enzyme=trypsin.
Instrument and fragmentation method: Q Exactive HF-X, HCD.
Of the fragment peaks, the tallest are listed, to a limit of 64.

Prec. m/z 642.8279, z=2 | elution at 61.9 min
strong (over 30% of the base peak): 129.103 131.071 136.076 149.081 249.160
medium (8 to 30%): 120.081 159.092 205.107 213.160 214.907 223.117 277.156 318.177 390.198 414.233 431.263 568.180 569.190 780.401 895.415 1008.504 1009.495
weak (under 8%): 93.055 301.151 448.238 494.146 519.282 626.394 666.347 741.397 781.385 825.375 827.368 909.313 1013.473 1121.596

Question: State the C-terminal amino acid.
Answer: Lysine (K)

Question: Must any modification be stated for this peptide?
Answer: No reportable modification.

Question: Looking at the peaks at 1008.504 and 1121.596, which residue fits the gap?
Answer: Gap of 113.092 observed, consistent with residue mass 113.084 for leucine or isoleucine (L/I).

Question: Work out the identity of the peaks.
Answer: 129.103: y1-H2O, 136.076: imm Y, 249.160: a2, 277.156: b2, 390.198: y3, 666.347: y5, 780.401: y6, 895.415: y7, 1008.504: y8, 1009.495: b8, 1121.596: y9

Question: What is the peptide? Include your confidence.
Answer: YLIDNYLNEK
How sure: 99%

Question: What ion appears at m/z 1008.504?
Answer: The m/z 1008.504 peak is y8, meaning the last 8 residues (IDNYLNEK), charge 1+.

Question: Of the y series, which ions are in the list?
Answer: y3, y5, y6, y7, y8 and y9.